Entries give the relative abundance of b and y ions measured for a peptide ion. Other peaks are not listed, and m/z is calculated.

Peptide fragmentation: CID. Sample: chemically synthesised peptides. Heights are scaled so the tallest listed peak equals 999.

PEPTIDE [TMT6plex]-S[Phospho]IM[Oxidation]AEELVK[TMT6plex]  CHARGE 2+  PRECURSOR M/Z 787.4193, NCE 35
359.239	31	y4++
376.276	999	y1+
397.169	250	b1+
459.279	281	y6++
475.344	437	y2+
510.253	94	b2+
588.428	375	y3+
589.339	125	y8++
657.288	156	b3+
717.471	375	y4+
728.325	187	b4+
846.513	219	y5+
857.368	250	b5+
917.551	250	y6+
986.410	156	b6+
1064.586	219	y7+
1099.494	187	b7+
1177.670	250	y8+
1198.563	343	b8+

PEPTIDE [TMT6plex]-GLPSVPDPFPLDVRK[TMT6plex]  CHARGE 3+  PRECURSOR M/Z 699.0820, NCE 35
287.192	30	b1+
316.226	210	y3++
376.276	30	y1+
400.276	90	b2+
478.808	90	y6++
552.342	10	y7++
584.361	20	b4+
600.869	839	y8++
631.445	50	y3+
683.429	70	b5+
706.909	30	y10++
848.485	90	y13++
860.485	10	b14++
895.509	999	b7+
956.609	40	y6+
1139.630	10	b9+
1200.730	10	y8+
1464.794	40	b12+

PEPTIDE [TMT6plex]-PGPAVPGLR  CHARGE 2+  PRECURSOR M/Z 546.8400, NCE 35
175.119	150	y1+
271.176	20	y5++
288.203	10	y2+
327.223	10	b1+
345.224	20	y3+
384.244	290	b2+
442.277	270	y4+
481.297	10	b3+
541.346	50	y5+
552.334	190	b4+
612.383	20	y6+
651.403	999	b5+
709.436	350	y7+
748.456	10	b6+
766.457	240	y8+
805.477	110	b7+
918.561	380	b8+

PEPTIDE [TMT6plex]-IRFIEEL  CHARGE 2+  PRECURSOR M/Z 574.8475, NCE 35
261.145	10	y2+
343.254	30	b1+
380.258	70	b4++
390.187	10	y3+
444.779	390	b5++
499.355	40	b2+
509.300	999	b6++
646.424	20	b3+
759.508	40	b4+
806.441	30	y6+
888.550	60	b5+
1017.593	30	b6+